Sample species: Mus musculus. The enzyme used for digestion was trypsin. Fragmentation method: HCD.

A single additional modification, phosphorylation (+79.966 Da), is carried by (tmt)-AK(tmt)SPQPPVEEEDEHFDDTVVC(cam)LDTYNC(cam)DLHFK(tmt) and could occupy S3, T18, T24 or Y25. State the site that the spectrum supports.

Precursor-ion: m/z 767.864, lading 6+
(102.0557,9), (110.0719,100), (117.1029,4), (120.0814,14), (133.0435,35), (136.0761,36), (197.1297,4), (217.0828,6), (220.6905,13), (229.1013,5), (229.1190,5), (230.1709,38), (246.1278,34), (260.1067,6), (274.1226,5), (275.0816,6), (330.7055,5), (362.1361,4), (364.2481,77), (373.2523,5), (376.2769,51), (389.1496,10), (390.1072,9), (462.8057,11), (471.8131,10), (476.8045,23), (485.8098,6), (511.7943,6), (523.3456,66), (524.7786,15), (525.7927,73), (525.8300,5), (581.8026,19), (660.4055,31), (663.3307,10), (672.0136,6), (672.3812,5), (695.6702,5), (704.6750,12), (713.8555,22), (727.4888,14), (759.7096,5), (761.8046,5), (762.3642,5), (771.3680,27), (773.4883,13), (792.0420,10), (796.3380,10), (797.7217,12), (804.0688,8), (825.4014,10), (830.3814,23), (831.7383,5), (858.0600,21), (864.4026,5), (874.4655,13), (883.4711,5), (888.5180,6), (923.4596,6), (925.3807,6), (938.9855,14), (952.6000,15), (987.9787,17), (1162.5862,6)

S3 accounts for b5++ at 525.7927, b17+++ at 830.3814 and b13++ at 987.9787, which T18 cannot do. Supporting ion data: b5++ at 525.7927, y10++ at 771.3680 and b17+++ at 830.3814. Fit: S3, not T24. The ions b5++ at 525.7927, y10++ at 771.3680 and b17+++ at 830.3814 fit S3 and not Y25. Result: site S3, (tmt)-AK(tmt)S(ph)PQPPVEEEDEHFDDTVVC(cam)LDTYNC(cam)DLHFK(tmt).

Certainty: 99%
Ion assignments: 376.2769 is y1, 523.3456 is y2, 660.4055 is y3, 330.7055 is y3++, 773.4883 is y4, 888.5180 is y5, 524.7786 is y6++, 1162.5862 is y7, 581.8026 is y7++, 663.3307 is y8++, 713.8555 is y9++, 771.3680 is y10++, 525.7927 is b5++, 672.3812 is b8++, 923.4596 is b12++, 987.9787 is b13++, 704.6750 is b14+++, 792.0420 is b16+++, 830.3814 is b17+++, 762.3642 is y10-H2O++, 727.4888 is b3-H3PO4, 364.2481 is b3-H3PO4++, 952.6000 is b5-H3PO4, 476.8045 is b5-H3PO4++, 874.4655 is b12-H3PO4++, 938.9855 is b13-H3PO4++, 197.1297 is int. PV, 217.0828 is int. DT, 229.1190 is int. VE, 246.1278 is int. C(cam)L-CO, 260.1067 is int. VC(cam), 274.1226 is int. C(cam)L, 275.0816 is int. NC(cam), 389.1496 is int. C(cam)LD, 390.1072 is int. NC(cam)D, 102.0557 is immonium E, 110.0719 is immonium H, 120.0814 is immonium F, 133.0435 is immonium C(cam), 136.0761 is immonium Y, 230.1709 is cleaved tag